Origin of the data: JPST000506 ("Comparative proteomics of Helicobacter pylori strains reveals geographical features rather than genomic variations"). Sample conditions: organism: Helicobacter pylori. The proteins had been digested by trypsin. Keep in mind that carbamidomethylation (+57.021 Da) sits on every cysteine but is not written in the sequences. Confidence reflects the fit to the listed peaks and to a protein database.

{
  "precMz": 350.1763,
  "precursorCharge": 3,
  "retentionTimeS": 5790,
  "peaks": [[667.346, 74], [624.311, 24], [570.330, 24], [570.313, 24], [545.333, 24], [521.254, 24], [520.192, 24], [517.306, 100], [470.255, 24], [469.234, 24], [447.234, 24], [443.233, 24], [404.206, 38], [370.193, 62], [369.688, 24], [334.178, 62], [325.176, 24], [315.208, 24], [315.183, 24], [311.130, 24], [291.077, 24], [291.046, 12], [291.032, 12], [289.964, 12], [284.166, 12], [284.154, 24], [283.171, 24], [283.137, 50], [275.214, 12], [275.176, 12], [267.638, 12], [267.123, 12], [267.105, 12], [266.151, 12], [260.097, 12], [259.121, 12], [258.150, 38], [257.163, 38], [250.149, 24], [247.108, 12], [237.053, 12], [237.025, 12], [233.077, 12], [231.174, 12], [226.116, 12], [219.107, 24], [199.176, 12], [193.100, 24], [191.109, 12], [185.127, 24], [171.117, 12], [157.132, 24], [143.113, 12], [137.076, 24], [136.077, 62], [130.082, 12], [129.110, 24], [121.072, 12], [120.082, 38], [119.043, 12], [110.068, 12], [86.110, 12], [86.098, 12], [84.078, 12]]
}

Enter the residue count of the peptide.
Length: 9 residues.

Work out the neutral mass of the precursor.
Mass (neutral) 1047.507 Da, computed as (m/z − 1.00728) × 3.

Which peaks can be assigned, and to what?
Imm-K-NH3 (84.078), Imm-H (110.068), Imm-F (120.082), y1-NH3 (130.082), Imm-Y (136.077), a2 (283.137), y2 (284.166), b2 (311.130), y6-H2O^2+ (325.176), y6^2+ (334.178), y7^2+ (369.688), y8^2+ (443.233), y4 (469.234), y5 (570.313), y6 (667.346)

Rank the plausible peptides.
1. YFAPTNAHK (confidence 0.99)

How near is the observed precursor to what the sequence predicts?
Referenced to the computed m/z of 350.1785, the error is -6.4 ppm.

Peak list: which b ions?
b2.

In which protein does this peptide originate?
HP0268 domain-containing protein (B0X56_02555, A0A024C420, Helicobacter pylori), residues 35 to 43 (shared; other genes: 11).

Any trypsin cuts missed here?
Count: 0.